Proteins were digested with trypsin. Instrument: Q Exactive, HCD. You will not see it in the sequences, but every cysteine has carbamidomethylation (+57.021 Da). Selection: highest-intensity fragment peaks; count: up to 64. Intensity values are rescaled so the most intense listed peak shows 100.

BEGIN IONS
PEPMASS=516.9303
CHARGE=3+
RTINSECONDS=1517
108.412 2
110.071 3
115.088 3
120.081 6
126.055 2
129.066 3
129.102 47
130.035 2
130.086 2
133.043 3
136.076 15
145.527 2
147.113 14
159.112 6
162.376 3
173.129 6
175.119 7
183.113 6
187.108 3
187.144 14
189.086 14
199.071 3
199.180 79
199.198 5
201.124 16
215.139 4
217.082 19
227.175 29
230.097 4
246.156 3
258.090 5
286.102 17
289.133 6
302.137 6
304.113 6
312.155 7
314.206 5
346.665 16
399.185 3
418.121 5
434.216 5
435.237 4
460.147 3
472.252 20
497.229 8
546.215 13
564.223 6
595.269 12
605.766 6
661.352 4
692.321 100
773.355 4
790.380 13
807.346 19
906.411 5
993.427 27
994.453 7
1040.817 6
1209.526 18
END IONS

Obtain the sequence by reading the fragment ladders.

In neutral form, the 3+ precursor at m/z 516.9303 has a mass of 1547.769 Da.

y ladder as read from the C-terminus, with water plus a proton (19.018) as the base:
y1 147.113: +128.095 = K
y3 435.237: +288.124 = tentatively C(+57.02) + K, order unknown
y4 595.269: +160.032 = C(+57.02)
y5 692.321: +97.052 = P
y6 807.346: +115.025 = D
y7 906.411: +99.065 = V
y ion 1209.526: +303.115 = a stretch that the mass alone does not identify
Last y -> MH+ (whole peptide): 339.25 = a stretch that the mass alone does not identify

Putting the steps together: [339.25][303.115]VDPC[288.124]K. This is not a full sequence.

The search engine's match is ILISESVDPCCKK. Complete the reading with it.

339.25: ILI, 339.252 by calculation
303.115: SES, 303.107 by calculation
288.124: C(cam)K, 288.126 by calculation
The peptide's calculated mass is 1547.769 Da.

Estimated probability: 0.99
Peak assignments: 129.102 = y1-18; 130.086 = y1-17; 133.043 = imm C(cam); 147.113 = y1; 159.112 = int(SV-28); 173.129 = int(IS-28); 183.113 = int(IS-18); 187.108 = int(SV); 189.086 = int(SE-28); 199.071 = int(SE-18); 199.180 = a2; 201.124 = int(IS); 217.082 = int(SE); 227.175 = b2; 230.097 = int(PC-28); 258.090 = int(PC); 286.102 = int(SES-18); 289.133 = int(CK); 302.137 = int(SVD); 304.113 = int(SES); 312.155 = int(VDP); 314.206 = int(LIS); 346.665 = y5^2; 399.185 = int(SVDP); 418.121 = int(PCC); 435.237 = y3; 497.229 = y8^2; 546.215 = int(PCCK); 595.269 = y4; 692.321 = y5; 807.346 = y6; 906.411 = y7; 1209.526 = y10